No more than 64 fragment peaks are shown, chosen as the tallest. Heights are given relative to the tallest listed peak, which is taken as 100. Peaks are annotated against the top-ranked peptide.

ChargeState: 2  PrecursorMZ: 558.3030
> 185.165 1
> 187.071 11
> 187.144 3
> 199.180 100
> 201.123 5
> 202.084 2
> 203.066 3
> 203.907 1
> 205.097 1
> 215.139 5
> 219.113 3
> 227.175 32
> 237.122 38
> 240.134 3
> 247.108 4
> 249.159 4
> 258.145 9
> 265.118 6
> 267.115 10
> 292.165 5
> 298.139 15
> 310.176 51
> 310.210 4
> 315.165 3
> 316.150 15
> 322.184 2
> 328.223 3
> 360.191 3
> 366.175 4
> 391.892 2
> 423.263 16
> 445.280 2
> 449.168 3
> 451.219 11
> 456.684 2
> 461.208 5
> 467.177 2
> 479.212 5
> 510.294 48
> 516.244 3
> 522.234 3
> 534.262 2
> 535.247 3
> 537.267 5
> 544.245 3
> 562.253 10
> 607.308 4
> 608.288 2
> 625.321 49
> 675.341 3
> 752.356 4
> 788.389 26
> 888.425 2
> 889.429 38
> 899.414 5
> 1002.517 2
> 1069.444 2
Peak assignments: 310.176 is y(2)+, 423.263 is y(3)+, 510.294 is y(4)+, 625.321 is y(5)+, 788.389 is y(6)+, 889.429 is y(7)+, 1002.517 is y(8)+, 227.175 is b(2)+, 328.223 is b(3)+, 292.165 is y(2)-H2O+, 607.308 is y(5)-H2O+, 608.288 is y(5)-NH3+, 310.210 is b(3)-H2O+, 675.341 is b(6)-H2O+, 199.180 is a(2)+, 187.144 is internal LT-CO, 201.123 is internal SL, 203.066 is internal N(+0.98)S, 215.139 is internal LT, 237.122 is internal TY-CO, 247.108 is internal TY-H2O, 265.118 is internal TY, 298.139 is internal N(+0.98)SL-H2O, 316.150 is internal N(+0.98)SL, 467.177 is internal TYN(+0.98)S, 479.212 is internal YN(+0.98)SL
Match: LLTYN(+0.98)SLYK
Posterior probability: 99%
Modifications: deamidation on N5 | Error: +0.4 ppm | Cleavages seen: 7 of 8 | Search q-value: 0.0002 | Protein's organism: Homo sapiens | Residues the ladder does not order: Y8-K9

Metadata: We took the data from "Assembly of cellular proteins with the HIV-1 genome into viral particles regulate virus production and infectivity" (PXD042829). Taxon: Homo sapiens. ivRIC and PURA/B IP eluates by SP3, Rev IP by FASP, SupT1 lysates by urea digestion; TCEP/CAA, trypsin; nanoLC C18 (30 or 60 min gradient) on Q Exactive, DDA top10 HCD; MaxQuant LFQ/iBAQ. Sample details: strain: SupT1; material: virion RNA interactome capture eluate (oligo(dT) capture of purified viral particles). Digestion: trypsin. Instrument | Q Exactive. These are deconvoluted peaks, so an ion of higher charge, the precursor included, can appear at its 1+ m/z.